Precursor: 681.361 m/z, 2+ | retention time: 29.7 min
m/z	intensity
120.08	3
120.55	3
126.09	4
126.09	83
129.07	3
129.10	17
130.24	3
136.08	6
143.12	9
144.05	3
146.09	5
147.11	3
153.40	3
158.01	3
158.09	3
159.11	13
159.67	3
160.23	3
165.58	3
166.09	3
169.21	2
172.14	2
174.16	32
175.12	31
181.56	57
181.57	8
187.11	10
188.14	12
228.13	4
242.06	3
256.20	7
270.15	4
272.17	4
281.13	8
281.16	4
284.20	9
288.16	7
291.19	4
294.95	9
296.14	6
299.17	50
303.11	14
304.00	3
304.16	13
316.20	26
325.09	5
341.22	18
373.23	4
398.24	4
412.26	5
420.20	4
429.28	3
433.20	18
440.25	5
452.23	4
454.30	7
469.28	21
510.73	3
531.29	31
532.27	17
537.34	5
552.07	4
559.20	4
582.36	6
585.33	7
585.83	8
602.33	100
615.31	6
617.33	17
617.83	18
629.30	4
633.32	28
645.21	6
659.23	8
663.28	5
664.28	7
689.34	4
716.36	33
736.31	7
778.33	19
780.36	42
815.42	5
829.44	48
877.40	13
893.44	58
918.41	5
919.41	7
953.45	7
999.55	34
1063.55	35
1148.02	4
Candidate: GAK(+42.01)K(+42.01)IM(+15.99)TVEER
Estimated probability: 45%
Competing matches: GAK(+42.01)K(+42.01)LM(+15.99)TVEER (45%)
Measured neutral mass: 1360.707 Da
Matched peaks, taking the likeliest candidate:
126.09 → immonium K(ac)-NH3
129.07 → b2
143.12 → immonium K(ac)
158.09 → y1-NH3
175.12 → y1
281.16 → b3-H2O
299.17 → b3
304.16 → y2
412.26 → int AK(+42.01)K(+42.01)
433.20 → y3
454.30 → int K(+42.01)K(+42.01)I
469.28 → b4
532.27 → y4
582.36 → b5
585.33 → y9-CH4SO++
585.83 → y9-CH4SO++ 13C
615.31 → y5-H2O
617.33 → y9++
617.83 → y9++ 13C
633.32 → y5
716.36 → y6-CH4SO
780.36 → y6
829.44 → y7-CH4SO
893.44 → y7
999.55 → y8-CH4SO
1063.55 → y8

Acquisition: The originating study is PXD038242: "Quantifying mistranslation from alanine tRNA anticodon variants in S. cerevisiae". The sample originates from Saccharomyces cerevisiae. Recorded for this sample: material: cells; medium: medium lacking leucine and uracil. Protein cleavage by trypsin. The instrument in this experiment was Orbitrap Eclipse; ions were fragmented by HCD.